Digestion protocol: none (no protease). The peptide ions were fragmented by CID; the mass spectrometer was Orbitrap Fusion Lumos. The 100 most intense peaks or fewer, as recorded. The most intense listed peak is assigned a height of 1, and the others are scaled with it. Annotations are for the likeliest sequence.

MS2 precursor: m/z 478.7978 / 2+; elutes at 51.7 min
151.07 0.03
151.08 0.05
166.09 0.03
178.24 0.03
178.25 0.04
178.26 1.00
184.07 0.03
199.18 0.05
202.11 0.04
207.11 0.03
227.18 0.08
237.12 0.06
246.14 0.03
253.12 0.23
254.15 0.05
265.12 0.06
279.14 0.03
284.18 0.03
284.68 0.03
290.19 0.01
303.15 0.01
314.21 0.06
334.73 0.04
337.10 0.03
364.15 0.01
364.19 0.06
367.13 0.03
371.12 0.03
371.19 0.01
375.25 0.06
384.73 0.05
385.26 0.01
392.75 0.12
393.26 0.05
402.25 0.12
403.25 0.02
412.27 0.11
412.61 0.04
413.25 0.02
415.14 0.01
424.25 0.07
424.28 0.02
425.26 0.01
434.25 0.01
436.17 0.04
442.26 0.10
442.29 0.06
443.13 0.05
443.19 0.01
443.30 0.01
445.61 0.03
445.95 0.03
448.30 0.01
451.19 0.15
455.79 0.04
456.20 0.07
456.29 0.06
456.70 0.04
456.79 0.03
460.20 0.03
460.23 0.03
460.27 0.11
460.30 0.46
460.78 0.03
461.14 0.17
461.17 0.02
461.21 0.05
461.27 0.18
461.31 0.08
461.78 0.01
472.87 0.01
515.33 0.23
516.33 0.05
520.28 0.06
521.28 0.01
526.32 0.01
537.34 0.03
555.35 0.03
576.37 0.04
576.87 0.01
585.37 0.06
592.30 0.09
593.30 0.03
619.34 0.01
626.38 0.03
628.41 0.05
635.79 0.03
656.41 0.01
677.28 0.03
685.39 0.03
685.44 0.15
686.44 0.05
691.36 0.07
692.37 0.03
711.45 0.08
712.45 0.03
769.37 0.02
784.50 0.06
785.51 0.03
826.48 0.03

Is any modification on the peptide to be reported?
No, none to report.

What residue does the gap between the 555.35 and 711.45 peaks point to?
The difference is 156.10, which corresponds to arginine (R), residue mass 156.10.

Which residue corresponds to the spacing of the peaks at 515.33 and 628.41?
The gap amounts to 113.08; the matching residue is leucine or isoleucine (L/I) at residue mass 113.08.

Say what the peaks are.
246.14 → y2
254.15 → b3-H2O
392.75 → y7^2
393.26 → y7^2 isotope
402.25 → y3
403.25 → y3 isotope
413.25 → b8^2
424.25 → b5-H2O
425.26 → b5-H2O isotope
442.26 → b5
515.33 → y4
516.33 → y4 isotope
537.34 → b6-H2O
555.35 → b6
628.41 → y5
685.44 → y6
686.44 → y6 isotope
711.45 → b7
712.45 → b7 isotope
784.50 → y7
785.51 → y7 isotope

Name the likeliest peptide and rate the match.
ATVGLIRNL
Certainty: 99%

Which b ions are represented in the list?
b5, b6, b7 and b8.

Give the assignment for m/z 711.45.
Peak at m/z 711.45, assigned b7: the first 7 residues (ATVGLIR), charge 1+.

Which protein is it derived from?
Catenin beta-1 (CTNNB1, P35222), residues 509 to 517.

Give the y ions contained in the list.
y2, y3, y4, y5, y6 and y7.